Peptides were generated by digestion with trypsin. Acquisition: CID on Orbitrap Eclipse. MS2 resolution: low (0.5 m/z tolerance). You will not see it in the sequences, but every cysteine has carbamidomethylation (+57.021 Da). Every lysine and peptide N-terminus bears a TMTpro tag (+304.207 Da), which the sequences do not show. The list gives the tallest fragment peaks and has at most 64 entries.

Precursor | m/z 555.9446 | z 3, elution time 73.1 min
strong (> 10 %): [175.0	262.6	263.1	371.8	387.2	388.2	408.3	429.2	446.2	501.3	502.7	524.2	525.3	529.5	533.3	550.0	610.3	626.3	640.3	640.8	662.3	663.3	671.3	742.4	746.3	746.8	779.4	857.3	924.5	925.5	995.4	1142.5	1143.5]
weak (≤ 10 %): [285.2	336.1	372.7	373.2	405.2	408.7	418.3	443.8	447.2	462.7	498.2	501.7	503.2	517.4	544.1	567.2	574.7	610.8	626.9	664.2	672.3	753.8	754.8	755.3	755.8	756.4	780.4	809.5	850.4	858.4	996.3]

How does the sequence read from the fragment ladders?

From precursor m/z 555.9446 and charge 3+, the neutral mass comes to 1664.812 Da.

Here is the y series, read from the C-terminus and starting from water plus a proton (19.018):
y1 175.0: +156.0 = R
y3 387.2: +212.2 = maybe D + P, or L/I + V; order not shown
y4 524.2: +137.0 = H
y5 671.3: +147.1 = F
y6 742.4: +71.1 = A
y7 857.3: +114.9 = D
The whole peptide (MH+) lies 808.5 above the last y ion, matching a gap, left open

b ions in order from the N-terminus, measured from a proton (1.007):
b1 418.3: +417.3 = L/I with the terminal +304.21
b2 533.3: +115.0 = D
b3 662.3: +129.0 = E
b4 809.5: +147.2 = F
b5 924.5: +115.0 = D
b6 995.4: +70.9 = A
b7 1142.5: +147.1 = F

So far the sequence reads LDEFDAFH[212.2]R, with masses in place of the unread parts. L is written for L/I.

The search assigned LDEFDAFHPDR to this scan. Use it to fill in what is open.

212.2: PD, 212.080 by calculation
Its calculated mass is 1664.812 Da, and the precursor gives 1664.812.

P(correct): 99%
Labelled peaks:
| m/z | ion |
|---|---|
| 387.2 | y3 |
| 662.3 | b3 |
| 524.2 | y4 |
| 640.3 | b8++ |
| 371.8 | y6++ |
| 924.5 | b5 |
| 671.3 | y5 |
| 995.4 | b6 |
| 1142.5 | b7 |
| 746.3 | b10++ |
| 533.3 | b2 |
| 262.6 | y4++ |
| 502.7 | y8++ |
| 742.4 | y6 |
| 550.0 | precursor-H2O+++ |
| 857.3 | y7 |
| 525.3 | y4 13C |
| 1143.5 | b7 13C |
| 429.2 | y7++ |
| 388.2 | y3 13C |
| 175.0 | y1 |
| 663.3 | b3 13C |
| 925.5 | b5 13C |
| 809.5 | b4 |
| 462.7 | b5++ |
| 336.1 | y5++ |
| 672.3 | y5 13C |
| 996.3 | b6 13C |
| 567.2 | y9++ |
| 405.2 | b4++ |
| 858.4 | y7 13C |
| 498.2 | b6++ |
| 418.3 | b1 |